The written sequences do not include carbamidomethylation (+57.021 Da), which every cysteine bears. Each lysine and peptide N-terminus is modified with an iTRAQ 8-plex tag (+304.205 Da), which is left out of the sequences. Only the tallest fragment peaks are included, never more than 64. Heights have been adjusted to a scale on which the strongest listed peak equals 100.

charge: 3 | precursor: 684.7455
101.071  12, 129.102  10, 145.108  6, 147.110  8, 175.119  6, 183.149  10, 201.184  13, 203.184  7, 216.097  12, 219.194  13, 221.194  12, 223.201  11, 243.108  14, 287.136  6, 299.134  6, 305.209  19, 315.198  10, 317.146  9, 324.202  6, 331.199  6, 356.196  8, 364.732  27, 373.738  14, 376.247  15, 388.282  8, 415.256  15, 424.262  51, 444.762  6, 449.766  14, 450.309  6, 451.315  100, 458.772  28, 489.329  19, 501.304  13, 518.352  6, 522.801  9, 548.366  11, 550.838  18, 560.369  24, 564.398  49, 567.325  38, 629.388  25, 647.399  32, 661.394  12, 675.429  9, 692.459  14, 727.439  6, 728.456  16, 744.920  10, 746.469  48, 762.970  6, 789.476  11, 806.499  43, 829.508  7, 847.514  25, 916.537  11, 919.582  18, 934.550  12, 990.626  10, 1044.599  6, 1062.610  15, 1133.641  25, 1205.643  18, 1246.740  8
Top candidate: AIASVTSQALNQIK [99%]
Error: -2.6 ppm | Explained intensity: 58% | Backbone bonds with an ion: 13 of 13 | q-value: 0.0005 | Taxon: Phaeodactylum tricornutum | Measured neutral mass: 2051.215 Da
Annotated peaks: [(451.32, "y1"), (564.40, "y2"), (692.46, "y3"), (806.50, "y4"), (919.58, "y5"), (990.63, "y6"), (376.25, "b1"), (489.33, "b2"), (560.37, "b3"), (647.40, "b4"), (746.47, "b5"), (847.51, "b6"), (934.55, "b7"), (1062.61, "b8"), (1133.64, "b9"), (1246.74, "b10"), (675.43, "y3-NH3"), (789.48, "y4-NH3"), (629.39, "b4-H2O"), (728.46, "b5-H2O"), (829.51, "b6-H2O"), (916.54, "b7-H2O"), (1044.60, "b8-H2O"), (216.10, "int. SQ"), (243.11, "int. NQ"), (287.14, "int. SQA"), (299.13, "int. TSQ-H2O"), (317.15, "int. TSQ"), (101.07, "Q immonium"), (305.21, "tag ion")]

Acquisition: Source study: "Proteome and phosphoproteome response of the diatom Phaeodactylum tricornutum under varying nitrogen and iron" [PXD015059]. The sample material stems from Phaeodactylum tricornutum. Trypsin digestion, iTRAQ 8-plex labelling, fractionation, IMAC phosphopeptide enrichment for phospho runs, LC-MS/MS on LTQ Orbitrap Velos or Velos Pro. The peptides result from digestion with trypsin. Tandem mass spectra were obtained on LTQ Orbitrap Velos.